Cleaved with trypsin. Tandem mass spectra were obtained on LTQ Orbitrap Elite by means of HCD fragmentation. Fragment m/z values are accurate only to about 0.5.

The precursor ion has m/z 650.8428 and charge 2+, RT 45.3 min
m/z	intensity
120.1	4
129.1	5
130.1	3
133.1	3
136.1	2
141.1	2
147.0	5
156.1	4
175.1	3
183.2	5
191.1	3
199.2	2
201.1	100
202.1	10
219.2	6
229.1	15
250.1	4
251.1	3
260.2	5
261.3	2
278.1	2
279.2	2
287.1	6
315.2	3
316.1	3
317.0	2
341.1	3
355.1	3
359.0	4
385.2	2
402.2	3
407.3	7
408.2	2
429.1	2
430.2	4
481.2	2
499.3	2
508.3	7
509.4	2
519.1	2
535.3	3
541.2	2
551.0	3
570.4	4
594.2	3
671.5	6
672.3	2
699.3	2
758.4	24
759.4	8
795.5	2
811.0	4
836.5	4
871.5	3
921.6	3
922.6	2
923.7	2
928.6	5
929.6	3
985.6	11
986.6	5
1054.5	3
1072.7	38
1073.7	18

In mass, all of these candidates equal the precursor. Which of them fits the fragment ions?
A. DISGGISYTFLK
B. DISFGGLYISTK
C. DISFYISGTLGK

Option A: DISGGISYTFLK. Matched b and y fragment ions: 13 for A, 5 for B and 6 for C.

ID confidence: 0.99
Ion assignments: F immonium = 120.1; y1-H2O = 129.1; Y immonium = 136.1; y1 = 147.0; a2 = 201.1; b2 = 229.1; y2 = 260.2; b3 = 316.1; b4-H2O = 355.1; a5 = 402.2; y3 = 407.3; y3+i = 408.2; b5 = 430.2; y4 = 508.3; y4+i = 509.4; y5 = 671.5; y6 = 758.4; y6+i = 759.4; y7 = 871.5; y8 = 928.6; y8+i = 929.6; y9 = 985.6; y9+i = 986.6; y10-H2O = 1054.5; y10 = 1072.7; y10+i = 1073.7